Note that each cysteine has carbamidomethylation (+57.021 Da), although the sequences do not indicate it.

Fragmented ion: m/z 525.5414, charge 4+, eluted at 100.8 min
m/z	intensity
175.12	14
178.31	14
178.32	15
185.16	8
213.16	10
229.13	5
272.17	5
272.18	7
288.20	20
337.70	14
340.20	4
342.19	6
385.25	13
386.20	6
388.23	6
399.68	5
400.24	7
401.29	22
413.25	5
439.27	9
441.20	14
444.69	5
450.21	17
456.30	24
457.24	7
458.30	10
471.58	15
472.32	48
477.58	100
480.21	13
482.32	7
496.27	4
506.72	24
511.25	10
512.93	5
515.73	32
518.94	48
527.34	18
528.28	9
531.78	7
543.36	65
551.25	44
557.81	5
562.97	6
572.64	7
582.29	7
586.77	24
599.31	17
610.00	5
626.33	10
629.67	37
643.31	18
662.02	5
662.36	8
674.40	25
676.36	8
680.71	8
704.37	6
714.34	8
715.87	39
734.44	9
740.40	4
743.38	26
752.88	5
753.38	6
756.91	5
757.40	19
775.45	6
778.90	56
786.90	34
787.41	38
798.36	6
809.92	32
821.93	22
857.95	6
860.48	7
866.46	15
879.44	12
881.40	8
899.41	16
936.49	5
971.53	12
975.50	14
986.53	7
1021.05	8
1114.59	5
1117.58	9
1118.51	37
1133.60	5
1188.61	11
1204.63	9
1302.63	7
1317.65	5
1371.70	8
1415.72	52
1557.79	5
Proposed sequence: VILDYLDHQHVGNPLIPR
Reliability: 99%
Modified residues: none
Calculated monoisotopic mass: 2098.1324 Da
Precursor error: +2.0 ppm
Share of listed intensity explained: 19%
Ions assigned:
mz,ion
175.12,y1 +R
272.17,y2 +P
385.25,y3 +I
629.67,y16³⁺
482.32,z4
557.81,z10²⁺
740.40,z13²⁺ +LDH
821.93,z14²⁺ +Y
879.44,z15²⁺ +D
662.02,z17³⁺ +IL
213.16,b2 +VI
752.88,b13²⁺
857.95,b15²⁺ +PL
610.00,b16³⁺ +I
458.30,c4
734.44,c6 +YL
986.53,c8 +DH
1114.59,c9 +Q
626.33,c10²⁺ +H
704.37,c12²⁺ +VG
809.92,c14²⁺ +NP
866.46,c15²⁺ +L
971.53,c17²⁺ +IP
185.16,a2
662.36,z17³⁺ iso1
753.38,b13²⁺ iso1

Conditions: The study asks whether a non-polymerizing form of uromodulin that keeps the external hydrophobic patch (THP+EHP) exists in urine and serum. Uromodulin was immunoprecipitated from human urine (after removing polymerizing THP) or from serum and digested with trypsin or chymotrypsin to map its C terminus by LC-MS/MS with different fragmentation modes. The protein sample was treated with trypsin for digestion. MS2 fragmentation method: EThcD.